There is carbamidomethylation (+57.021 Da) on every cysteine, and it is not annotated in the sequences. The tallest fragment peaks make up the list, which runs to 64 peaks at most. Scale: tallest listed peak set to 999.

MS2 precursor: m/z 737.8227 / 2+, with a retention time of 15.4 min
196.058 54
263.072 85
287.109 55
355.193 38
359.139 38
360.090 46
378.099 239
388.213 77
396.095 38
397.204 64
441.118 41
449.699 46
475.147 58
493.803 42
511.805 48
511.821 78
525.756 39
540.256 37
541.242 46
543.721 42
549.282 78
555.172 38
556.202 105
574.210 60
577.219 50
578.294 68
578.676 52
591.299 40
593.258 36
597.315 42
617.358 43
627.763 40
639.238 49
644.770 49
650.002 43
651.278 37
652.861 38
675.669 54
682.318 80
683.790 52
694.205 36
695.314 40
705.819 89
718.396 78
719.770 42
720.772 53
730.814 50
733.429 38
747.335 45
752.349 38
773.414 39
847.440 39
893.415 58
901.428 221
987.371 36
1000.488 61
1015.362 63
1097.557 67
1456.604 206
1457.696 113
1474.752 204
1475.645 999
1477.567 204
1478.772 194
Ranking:
* M(+15.99)DDPVYDYELAK [good, 90%]
PTMs: oxidation on M1; Mass error: -1.7 ppm; Cleavages seen: 5 of 11; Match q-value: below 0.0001; Protein match: Transcriptional regulator, MarR family with acetyltransferase activity (Amuc_0834, B2UQD2); Residues: 232-243; Measured neutral mass: 1473.631 Da
Identified fragments:
196.058 54 [unassigned]
263.072 85 [b2]
287.109 55 [unassigned]
355.193 38 [unassigned]
359.139 38 [unassigned]
360.090 46 [b3-H2O]
378.099 239 [b3]
388.213 77 [unassigned]
396.095 38 [unassigned]
397.204 64 [unassigned]
441.118 41 [unassigned]
449.699 46 [unassigned]
475.147 58 [b4]
493.803 42 [unassigned]
511.805 48 [unassigned]
511.821 78 [unassigned]
525.756 39 [unassigned]
540.256 37 [unassigned]
541.242 46 [unassigned]
543.721 42 [unassigned]
549.282 78 [y9²⁺]
555.172 38 [unassigned]
556.202 105 [b5-H2O]
574.210 60 [b5]
577.219 50 [unassigned]
578.294 68 [unassigned]
578.676 52 [unassigned]
591.299 40 [unassigned]
593.258 36 [unassigned]
597.315 42 [unassigned]
617.358 43 [unassigned]
627.763 40 [unassigned]
639.238 49 [unassigned]
644.770 49 [unassigned]
650.002 43 [unassigned]
651.278 37 [unassigned]
652.861 38 [unassigned]
675.669 54 [unassigned]
682.318 80 [unassigned]
683.790 52 [unassigned]
694.205 36 [unassigned]
695.314 40 [unassigned]
705.819 89 [p-CH4SO²⁺]
718.396 78 [unassigned]
719.770 42 [unassigned]
720.772 53 [unassigned]
730.814 50 [unassigned]
733.429 38 [unassigned]
747.335 45 [unassigned]
752.349 38 [unassigned]
773.414 39 [unassigned]
847.440 39 [unassigned]
893.415 58 [unassigned]
901.428 221 [y7]
987.371 36 [a8]
1000.488 61 [y8]
1015.362 63 [b8]
1097.557 67 [y9]
1456.604 206 [unassigned]
1457.696 113 [unassigned]
1474.752 204 [unassigned]
1475.645 999 [unassigned]
1477.567 204 [unassigned]
1478.772 194 [unassigned]

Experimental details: The biological source of the sample is Akkermansia muciniphila ATCC BAA-835. Cell pellets lysed in 8 M urea, reduced, FASP alkylation and trypsin digestion, C18 ZipTip desalting; nanoElute C18 (25 cm Aurora) separation on a timsTOF Pro in positive DDA-PASEF mode; spectral counting (NSAF) quantification. Sample details: strain: ATCC BAA-835; treatment: monoculture; medium: BHI base medium; material: cell pellet; time: 24 h. The peptides come from proteins digested with trypsin. Instrument of acquisition: timsTOF Pro.